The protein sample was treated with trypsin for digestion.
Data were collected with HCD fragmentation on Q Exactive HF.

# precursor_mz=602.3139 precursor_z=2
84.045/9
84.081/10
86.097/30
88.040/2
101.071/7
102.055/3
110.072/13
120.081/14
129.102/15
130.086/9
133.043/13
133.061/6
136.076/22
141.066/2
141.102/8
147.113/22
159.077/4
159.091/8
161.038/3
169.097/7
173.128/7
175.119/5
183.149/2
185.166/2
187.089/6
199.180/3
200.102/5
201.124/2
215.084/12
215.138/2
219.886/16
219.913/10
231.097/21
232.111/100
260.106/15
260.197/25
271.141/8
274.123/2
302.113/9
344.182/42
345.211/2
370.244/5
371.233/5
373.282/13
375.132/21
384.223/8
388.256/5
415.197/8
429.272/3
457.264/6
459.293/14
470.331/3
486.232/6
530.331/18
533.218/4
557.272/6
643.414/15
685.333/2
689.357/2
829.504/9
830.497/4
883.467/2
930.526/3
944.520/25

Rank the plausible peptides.
C[Carbamidomethyl]VDWLAAQIK
Confidence: very high, 99%
Also possible: nothing close

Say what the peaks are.
84.045 (Q-NH3 immonium); 84.081 (K-NH3 immonium); 86.097 (L/I immonium); 88.040 (D immonium); 101.071 (Q immonium); 129.102 (y1-H2O+); 130.086 (y1-NH3+); 133.043 (a1+); 147.113 (y1+); 159.091 (W immonium); 200.102 (internal-AQ); 232.111 (a2+); 260.106 (b2+); 260.197 (y2+); 271.141 (internal-AAQ); 302.113 (internal-DW); 370.244 (y3-H2O+); 371.233 (y3-NH3+); 375.132 (b3+); 384.223 (internal-LAAQ); 388.256 (y3+); 415.197 (internal-DWL); 459.293 (y4+); 486.232 (internal-DWLA); 530.331 (y5+); 643.414 (y6+); 944.520 (y8+)